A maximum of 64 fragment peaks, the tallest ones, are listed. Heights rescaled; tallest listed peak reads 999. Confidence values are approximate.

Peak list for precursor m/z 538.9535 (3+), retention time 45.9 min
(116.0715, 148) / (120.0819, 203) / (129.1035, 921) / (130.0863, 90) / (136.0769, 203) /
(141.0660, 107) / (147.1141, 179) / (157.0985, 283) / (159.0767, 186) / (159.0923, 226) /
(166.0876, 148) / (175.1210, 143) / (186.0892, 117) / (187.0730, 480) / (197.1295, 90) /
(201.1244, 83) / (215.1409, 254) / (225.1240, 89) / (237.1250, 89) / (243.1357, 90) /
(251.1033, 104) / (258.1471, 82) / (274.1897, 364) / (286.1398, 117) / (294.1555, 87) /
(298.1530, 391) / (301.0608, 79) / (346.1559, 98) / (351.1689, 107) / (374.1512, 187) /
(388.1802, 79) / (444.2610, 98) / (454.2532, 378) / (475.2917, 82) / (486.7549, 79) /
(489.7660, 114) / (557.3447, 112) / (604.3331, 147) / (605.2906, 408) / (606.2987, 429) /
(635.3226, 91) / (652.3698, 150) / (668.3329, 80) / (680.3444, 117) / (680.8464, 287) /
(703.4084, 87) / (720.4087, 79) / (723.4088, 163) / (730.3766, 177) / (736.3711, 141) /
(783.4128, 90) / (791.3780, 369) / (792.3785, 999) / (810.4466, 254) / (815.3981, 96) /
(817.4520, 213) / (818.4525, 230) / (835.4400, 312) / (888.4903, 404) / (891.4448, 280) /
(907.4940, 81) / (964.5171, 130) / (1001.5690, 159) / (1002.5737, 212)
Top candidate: GVVGDGELANVEEAKK, probability 99%
Modified residues: none
Theoretical neutral mass: 1613.8261 Da
Backbone bonds with an ion: 9 of 15
Termini: one end was not made by the enzyme
Order not shown by the fragments: G1-V2, G4-E7, E13-K15
Fragment assignments: a2 at 129.1035, y8 at 888.4903, b2 at 157.0985, y7 at 817.4520, y1 at 147.1141, y9 at 1001.5690, y5 at 604.3331, y13^2 at 680.3444, y1-NH3 at 130.0863, y6 at 703.4084, y5-NH3^2 at 294.1555, y4 at 475.2917

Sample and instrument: Digested with trypsin. Tandem mass spectra were obtained on Orbitrap Fusion Lumos by means of HCD fragmentation.